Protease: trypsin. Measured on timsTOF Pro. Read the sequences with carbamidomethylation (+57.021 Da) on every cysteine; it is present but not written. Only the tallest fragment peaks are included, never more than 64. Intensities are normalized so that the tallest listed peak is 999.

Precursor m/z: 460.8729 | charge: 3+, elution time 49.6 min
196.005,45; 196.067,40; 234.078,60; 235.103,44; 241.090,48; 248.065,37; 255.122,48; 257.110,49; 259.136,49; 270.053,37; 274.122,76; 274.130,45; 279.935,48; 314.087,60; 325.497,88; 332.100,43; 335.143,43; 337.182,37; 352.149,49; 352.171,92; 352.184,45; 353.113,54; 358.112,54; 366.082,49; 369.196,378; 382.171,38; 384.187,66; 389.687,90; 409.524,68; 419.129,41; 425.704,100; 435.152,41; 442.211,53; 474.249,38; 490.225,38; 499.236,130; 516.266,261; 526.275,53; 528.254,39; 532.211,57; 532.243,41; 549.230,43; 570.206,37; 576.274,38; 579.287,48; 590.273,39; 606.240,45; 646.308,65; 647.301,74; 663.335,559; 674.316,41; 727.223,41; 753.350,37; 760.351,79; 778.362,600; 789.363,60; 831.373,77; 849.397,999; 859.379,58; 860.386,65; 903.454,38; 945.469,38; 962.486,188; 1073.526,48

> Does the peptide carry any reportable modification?
Negative.

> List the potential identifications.
SCGNLADFFHGR
Conf.: 99%
Competing matches: none in contention

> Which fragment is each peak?
248.065,b(2)
332.100,int(CGN)
352.171,y(3)-NH3
369.196,y(3)
389.687,y(6)(2+)
419.129,b(4)
499.236,y(4)-NH3
516.266,y(4)
532.211,b(5)
646.308,y(5)-NH3
647.301,y(11)(2+)
663.335,y(5)
760.351,y(6)-H2O
778.362,y(6)
831.373,y(7)-H2O
849.397,y(7)
945.469,y(8)-NH3
962.486,y(8)

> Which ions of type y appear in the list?
y3, y4, y5, y6, y7, y8 and y11.

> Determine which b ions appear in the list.
b2, b4 and b5.